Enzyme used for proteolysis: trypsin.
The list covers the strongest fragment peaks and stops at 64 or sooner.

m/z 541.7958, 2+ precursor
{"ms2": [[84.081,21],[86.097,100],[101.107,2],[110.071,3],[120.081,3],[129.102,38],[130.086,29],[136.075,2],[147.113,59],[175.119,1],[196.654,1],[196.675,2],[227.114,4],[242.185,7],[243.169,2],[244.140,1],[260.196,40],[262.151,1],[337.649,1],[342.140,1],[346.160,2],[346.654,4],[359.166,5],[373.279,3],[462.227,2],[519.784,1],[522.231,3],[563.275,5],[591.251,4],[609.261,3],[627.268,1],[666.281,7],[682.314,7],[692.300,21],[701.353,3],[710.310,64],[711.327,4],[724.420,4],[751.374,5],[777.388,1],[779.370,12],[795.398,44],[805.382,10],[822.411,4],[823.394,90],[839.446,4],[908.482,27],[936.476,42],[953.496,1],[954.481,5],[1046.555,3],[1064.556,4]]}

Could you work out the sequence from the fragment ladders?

Precursor: m/z 541.7958; charge: 2+; neutral mass: 1081.577 Da.

y ladder (C-terminus first), start = water + proton (19.018):
y1 147.113: +128.095 = K
y2 260.196: +113.083 = L/I
y3 373.279: +113.083 = L/I
y(n) 724.420: +351.141 = a stretch that the mass alone does not identify
y(n) 839.446: +115.026 = D
Delta mass, final y ion to intact peptide (MH+): 243.14 = possibly D + K, or R + S (order not shown)

b ladder, read from the N-terminal end, beginning with a proton (1.007):
b2 244.140: +243.133 = possibly D + K, or R + S (order not shown)
b3 359.166: +115.026 = D
b4 522.231: +163.065 = Y
b5 609.261: +87.030 = S
b6 710.310: +101.049 = T
b7 823.394: +113.084 = L/I
b8 936.476: +113.082 = L/I
Step from the final b ion to the whole peptide (MH+ - H2O): 128.10 = K

The steps fix [gap 243.133]DYSTLLK, where a mass stands for residues that they leave open. Mass does not tell L from I, so L stands for either.

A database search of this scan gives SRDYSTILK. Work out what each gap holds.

SR accounts for the 243.133 gap (calc. 243.133).
Whole peptide: calculated 1081.577 Da, measured 1081.577.

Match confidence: confident, 99%
Matched peaks: y1 147.11 | y2 260.20 | y3 373.28 | y6 724.42 | y7 839.45 | b2 244.14 | b3 359.17 | b4 522.23 | b5 609.26 | b6 710.31 | b7 823.39 | b8 936.48 | y1-H2O 129.10 | y1-NH3 130.09 | y2-H2O 242.19 | y2-NH3 243.17 | b2-NH3 227.11 | b3-NH3 342.14 | b5-H2O 591.25 | b6-H2O 692.30 | b6-H2O(2+) 346.65 | b7-H2O 805.38 | a6 682.31 | a7 795.40 | a8 908.48 | imm(K-NH3) 84.08 | imm(L/I) 86.10 | imm(K) 101.11 | imm(Y) 136.08